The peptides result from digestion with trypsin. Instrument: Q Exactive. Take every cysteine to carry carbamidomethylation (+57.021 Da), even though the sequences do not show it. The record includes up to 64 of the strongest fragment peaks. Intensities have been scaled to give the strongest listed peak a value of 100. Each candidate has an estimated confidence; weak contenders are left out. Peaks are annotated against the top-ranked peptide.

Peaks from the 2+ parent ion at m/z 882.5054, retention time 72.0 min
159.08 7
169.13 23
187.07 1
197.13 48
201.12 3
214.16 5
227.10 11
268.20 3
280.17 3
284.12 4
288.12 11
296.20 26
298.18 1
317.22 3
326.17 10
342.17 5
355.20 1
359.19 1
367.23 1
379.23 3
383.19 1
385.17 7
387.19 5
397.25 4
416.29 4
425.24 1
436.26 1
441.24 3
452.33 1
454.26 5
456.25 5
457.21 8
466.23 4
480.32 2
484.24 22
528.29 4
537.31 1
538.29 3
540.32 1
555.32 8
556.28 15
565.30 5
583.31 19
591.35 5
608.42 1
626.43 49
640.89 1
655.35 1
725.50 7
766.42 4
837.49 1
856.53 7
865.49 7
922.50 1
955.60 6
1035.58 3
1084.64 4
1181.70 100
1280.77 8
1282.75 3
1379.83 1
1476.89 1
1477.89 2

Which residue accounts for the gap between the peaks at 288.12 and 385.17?
For a gap of 97.05, the match is proline (P), with residue mass 97.05.

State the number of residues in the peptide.
Number of residues: 17.

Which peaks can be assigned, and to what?
317.22 y3, 416.29 y4, 626.43 y6, 725.50 y7, 856.53 y8, 955.60 y9, 1084.64 y10, 1181.70 y11, 591.35 y11^2, 1280.77 y12, 640.89 y12^2, 1379.83 y13, 1476.89 y14, 159.08 b2, 288.12 b3, 385.17 b4, 484.24 b5, 583.31 b6, 466.23 b5-18, 565.30 b6-18, 456.25 a5, 555.32 a6, 169.13 int(PV-28), 187.07 int(GE), 197.13 int(PV), 227.10 int(EP), 284.12 int(GEP), 296.20 int(PVV), 326.17 int(EPV), 367.23 int(PLVG), 383.19 int(GEPV), 425.24 int(EPVV), 457.21 int(PEVM), 480.32 int(PLVGL), 556.28 int(PEVMV)

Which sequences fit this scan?
1. TGEPVVPEVMVPLVGLK, 0.99

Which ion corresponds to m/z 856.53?
m/z 856.53 represents y8, namely the last 8 residues (MVPLVGLK), charge 1+.

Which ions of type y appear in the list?
y3, y4, y6, y7, y8, y9, y10, y11, y12, y13 and y14.

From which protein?
Pyruvate, phosphate dikinase (ppdK, Q57EM2), residues 708 to 724.